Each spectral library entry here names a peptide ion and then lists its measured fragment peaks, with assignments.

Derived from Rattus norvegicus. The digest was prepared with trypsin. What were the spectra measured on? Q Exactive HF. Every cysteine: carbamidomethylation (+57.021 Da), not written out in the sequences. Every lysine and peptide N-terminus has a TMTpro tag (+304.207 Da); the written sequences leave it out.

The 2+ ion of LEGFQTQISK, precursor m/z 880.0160
110.071 5
120.081 3 immonium F
138.055 4
204.087 4
230.114 2 int QT
230.170 20
232.177 3
233.180 9
305.214 18 intact tag
323.225 5
388.288 6
390.304 12 a1
418.298 30 b1
451.320 24 y1
519.345 5 a2
538.352 44 y2
547.341 27 b2
604.363 15 b3
651.436 24 y3
723.436 15 a4
733.443 2
751.431 26 b4
761.485 2 y4-H2O
762.468 5 y4-NH3
768.457 5
779.495 15 y4
804.391 2
851.495 8
952.545 3 a6
962.526 5 b6-H2O
980.537 18 b6
991.576 5 y6-NH3
997.565 6
1008.601 14 y6
1051.554 3
1057.573 4
1064.563 6
1080.602 7 a7
1090.586 7 b7-H2O
1108.596 35 b7
1155.670 5 y7
1180.594 2
1185.612 3
1193.685 5 a8
1212.691 18 y8
1221.681 25 b8
1290.703 2 b9-H2O
1299.701 2
1308.712 10 b9
1323.720 4 y9-H2O
1326.724 3
1341.734 14 y9
1365.713 2
1454.821 8
1526.853 5
1529.864 7
1567.868 2
1580.869 9
1584.883 18
1597.887 57
1602.904 100
1629.902 2
1714.998 3
1741.006 19
P(correct): 0.99

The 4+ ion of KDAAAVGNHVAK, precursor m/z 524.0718
110.071 89 immonium H
175.119 2
209.140 3 int HV-CO
224.114 2
230.170 6
233.180 2
237.135 2 int HV
305.214 4 intact tag
323.225 3
388.288 2
451.320 16 y1
522.357 74 y2
621.426 23 y3
645.887 3
690.379 2
758.484 6 y4
818.436 3
820.464 2
852.543 10 b2
905.519 2
910.534 3
923.580 4 b3
929.549 3 y6
966.623 2 a4
994.618 16 b4
1009.605 5
1037.660 4 a5
1047.544 3
1065.655 37 b5
1136.727 4 a6
1152.671 2
1164.723 22 b6
1175.652 6
1179.666 13
1221.745 37 b7
1238.771 4
1272.712 4
1284.716 4
1287.727 2
1295.687 2
1300.703 2
1307.793 19 a8
1312.711 3
1316.718 7
1335.788 100 b8
1370.771 2
1414.792 4
1427.826 15
1444.851 16 a9
1455.821 10 b9-NH3
1472.846 16 b9
1543.920 2 a10
1571.912 2 b10
1754.961 4
1761.982 2
1766.002 4
1771.991 7
1783.027 14
1915.105 3
1920.123 6
1933.125 6
1937.145 14
2076.242 3
2093.269 5 p
P(correct): 0.99

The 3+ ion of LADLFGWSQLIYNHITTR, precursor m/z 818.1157
110.071 5 immonium H
120.081 33 immonium F
136.076 3 immonium Y
159.092 73 immonium W
175.119 6 y1
187.087 2
216.098 8 int SQ
216.113 5 int GW-CO
244.108 7 int GW
252.110 2 int NH
274.120 2 int WS
276.167 3 y2
305.214 2 intact tag
329.182 4 int SQL
348.257 2
377.214 12 y3
390.304 3 a1
415.173 4 int YNH
418.299 10 b1
451.320 3
489.336 6 b2
490.298 10 y4
528.257 3 int IYNH
604.363 49 b3
610.330 2 y5-NH3
627.358 16 y5
641.341 3
689.452 4 a4
707.347 3
717.447 61 b4
724.375 4 y6-NH3
741.401 25 y6
836.521 6 a5
860.438 2
864.515 43 b5
887.437 7 y7-NH3
904.464 72 y7
920.534 2
921.537 100 b6
978.560 2
1000.523 5 y8-NH3
1017.548 61 y8
1047.580 12
1065.590 6
1079.622 12 a7
1107.616 16 b7
1113.607 3 y9-NH3
1130.632 42 y9
1175.637 2
1176.638 7 b8-H2O
1194.649 11 b8
1241.666 10 y10-NH3
1258.691 22 y10
1304.696 6 b9-H2O
1310.685 2
1322.707 5 b9
1328.698 8 y11-NH3
1345.723 35 y11
1435.791 8 b10
1514.775 2 y12-NH3
1531.803 5 y12
1571.804 2 y13-NH3
1588.824 12 y13
1735.893 3 y14
P(correct): 0.99